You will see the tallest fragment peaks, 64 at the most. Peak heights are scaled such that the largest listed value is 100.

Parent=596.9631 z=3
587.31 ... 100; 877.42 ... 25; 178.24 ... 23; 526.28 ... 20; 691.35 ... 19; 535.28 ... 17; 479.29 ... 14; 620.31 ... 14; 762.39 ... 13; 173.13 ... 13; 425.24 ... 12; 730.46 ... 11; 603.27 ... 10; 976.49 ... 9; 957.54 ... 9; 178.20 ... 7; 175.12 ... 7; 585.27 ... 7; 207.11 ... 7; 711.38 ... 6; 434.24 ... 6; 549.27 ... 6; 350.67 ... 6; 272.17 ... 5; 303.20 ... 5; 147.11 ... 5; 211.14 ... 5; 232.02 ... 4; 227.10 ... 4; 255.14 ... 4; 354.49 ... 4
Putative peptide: SLEDSAPLVDAAADMGVK [0.99]
Theoretical neutral mass: 1787.8611 Da; Matched intensity: 33%; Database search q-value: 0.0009; Source protein: Uncharacterized protein (I4F81_000227, A0ACC3BI61); Residues: 437-454
Assignments:
587.31 ... 100 <none>; 877.42 ... 25 <y(9)>; 178.24 ... 23 <none>; 526.28 ... 20 <none>; 691.35 ... 19 <y(7)>; 535.28 ... 17 <none>; 479.29 ... 14 <none>; 620.31 ... 14 <y(6)>; 762.39 ... 13 <y(8)>; 173.13 ... 13 <a(2)>; 425.24 ... 12 <int PLVD>; 730.46 ... 11 <none>; 603.27 ... 10 <b(6)>; 976.49 ... 9 <y(10)>; 957.54 ... 9 <none>; 178.20 ... 7 <none>; 175.12 ... 7 <none>; 585.27 ... 7 <none>; 207.11 ... 7 <none>; 711.38 ... 6 <none>; 434.24 ... 6 <none>; 549.27 ... 6 <y(5)>; 350.67 ... 6 <none>; 272.17 ... 5 <none>; 303.20 ... 5 <y(3)>; 147.11 ... 5 <y(1)>; 211.14 ... 5 <none>; 232.02 ... 4 <none>; 227.10 ... 4 <none>; 255.14 ... 4 <none>; 354.49 ... 4 <none>

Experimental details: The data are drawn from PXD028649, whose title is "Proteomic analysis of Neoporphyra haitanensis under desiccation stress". The sample under study is from Pyropia haitanensis. The sample: material: thalli; treatment: hydrated (control). Digest: trypsin. Instrument: Orbitrap Fusion Lumos (fragmentation by HCD).